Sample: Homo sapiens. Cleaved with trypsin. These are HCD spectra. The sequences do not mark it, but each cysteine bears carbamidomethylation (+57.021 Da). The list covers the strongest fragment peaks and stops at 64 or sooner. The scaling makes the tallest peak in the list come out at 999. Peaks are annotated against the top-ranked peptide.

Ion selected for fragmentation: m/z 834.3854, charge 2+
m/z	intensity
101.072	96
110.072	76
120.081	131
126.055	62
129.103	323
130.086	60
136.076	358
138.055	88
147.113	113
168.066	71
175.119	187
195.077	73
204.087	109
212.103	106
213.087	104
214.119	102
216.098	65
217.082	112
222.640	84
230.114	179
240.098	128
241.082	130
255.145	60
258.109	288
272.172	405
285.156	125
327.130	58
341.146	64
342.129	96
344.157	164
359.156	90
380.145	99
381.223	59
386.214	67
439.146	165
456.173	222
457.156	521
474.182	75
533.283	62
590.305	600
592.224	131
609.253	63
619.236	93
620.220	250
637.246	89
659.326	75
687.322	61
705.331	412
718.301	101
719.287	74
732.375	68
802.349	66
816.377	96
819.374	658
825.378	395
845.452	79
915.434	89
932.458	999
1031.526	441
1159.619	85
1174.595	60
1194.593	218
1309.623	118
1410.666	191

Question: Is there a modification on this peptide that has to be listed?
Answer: Yes: deamidation on N9.

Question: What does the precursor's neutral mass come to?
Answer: 1666.756 Da, found by subtracting 1.00728 from the m/z and multiplying the difference by 2.

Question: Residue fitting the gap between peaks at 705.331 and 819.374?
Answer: Delta = 114.043; match: asparagine (N) (residue mass 114.043).

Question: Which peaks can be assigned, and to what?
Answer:
y_1: 175.119
y_2: 272.172
y_3: 386.214
y_4: 533.283
y_5: 590.305
y_6: 705.331
y_7: 819.374
y_8: 932.458
y_9: 1031.526
y_10: 1194.593
y_11: 1309.623
y_12: 1410.666
b_2: 258.109
b_3: 359.156
b_4: 474.182
b_5: 637.246
y_2-NH3: 255.145
y_7-NH3: 802.349
y_8-NH3: 915.434
b_2-H2O: 240.098
b_2-NH3: 241.082
b_3-H2O: 341.146
b_3-NH3: 342.129
b_4-H2O: 456.173
b_4-NH3: 457.156
b_5-H2O: 619.236
b_5-NH3: 620.220
b_6-H2O: 718.301
b_6-NH3: 719.287
a_1: 101.072
a_2: 230.114
a_5: 609.253
precursor-H2O²⁺: 825.378
internal NP: 212.103
internal TD: 217.082
internal TDY: 380.145
immonium F: 120.081
immonium Y: 136.076

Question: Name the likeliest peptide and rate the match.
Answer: QETDYVLNN(deam)GFNPR
Match confidence: very high, 99%

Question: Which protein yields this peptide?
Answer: 1-phosphatidylinositol 4,5-bisphosphate phosphodiesterase delta-3 (PLCD3, Q8N3E9), residues 702 to 715.